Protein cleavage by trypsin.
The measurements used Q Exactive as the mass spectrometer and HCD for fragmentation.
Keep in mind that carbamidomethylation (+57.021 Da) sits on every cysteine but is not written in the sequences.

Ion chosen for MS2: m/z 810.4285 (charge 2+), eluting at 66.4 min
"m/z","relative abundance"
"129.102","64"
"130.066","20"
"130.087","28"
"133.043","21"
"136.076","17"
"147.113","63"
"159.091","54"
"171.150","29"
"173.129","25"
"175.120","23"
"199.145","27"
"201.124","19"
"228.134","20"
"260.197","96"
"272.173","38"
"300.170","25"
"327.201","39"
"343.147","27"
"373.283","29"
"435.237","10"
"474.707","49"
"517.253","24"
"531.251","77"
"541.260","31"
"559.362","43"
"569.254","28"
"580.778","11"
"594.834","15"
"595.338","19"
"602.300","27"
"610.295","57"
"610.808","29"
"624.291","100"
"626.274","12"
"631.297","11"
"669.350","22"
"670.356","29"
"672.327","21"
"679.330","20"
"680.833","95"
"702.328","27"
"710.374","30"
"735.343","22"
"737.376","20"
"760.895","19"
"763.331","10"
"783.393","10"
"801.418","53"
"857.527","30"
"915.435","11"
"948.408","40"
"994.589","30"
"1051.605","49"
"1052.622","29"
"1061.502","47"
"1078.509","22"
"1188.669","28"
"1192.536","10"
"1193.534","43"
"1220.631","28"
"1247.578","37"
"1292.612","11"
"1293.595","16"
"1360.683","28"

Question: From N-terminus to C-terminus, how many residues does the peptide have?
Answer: It has 14 residues.

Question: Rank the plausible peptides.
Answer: {"VTCAHGHGQIWLIK": 0.99}

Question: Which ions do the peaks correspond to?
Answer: 129.102 = y1-H2O | 130.087 = y1-NH3 | 133.043 = immonium C(cam) | 147.113 = y1 | 159.091 = immonium W | 173.129 = a2 | 201.124 = b2 | 260.197 = y2 | 300.170 = internal-IW | 343.147 = b3-H2O | 373.283 = y3 | 474.707 = b9^2 | 531.251 = b10^2 | 541.260 = a5 | 559.362 = y4 | 569.254 = b5 | 594.834 = y10^2 | 595.338 = y10^2 iso1 | 624.291 = b11^2 | 626.274 = b6 | 672.327 = b12-NH3^2 | 680.833 = b12^2 | 710.374 = y12^2 | 737.376 = b13^2 | 760.895 = y13^2 | 763.331 = b7 | 801.418 = precursor-H2O^2 | 857.527 = y7 | 948.408 = b9 | 994.589 = y8 | 1051.605 = y9 | 1061.502 = b10 | 1188.669 = y10 | 1247.578 = b11
Probable co-eluting peptide: VVQVDYMNPHYPR (2+, m/z 809.40): 175.120 = y1 | 199.145 = b2 | 272.173 = y2 | 327.201 = b3 | 435.237 = y3 | 669.350 = y5 | 783.393 = y6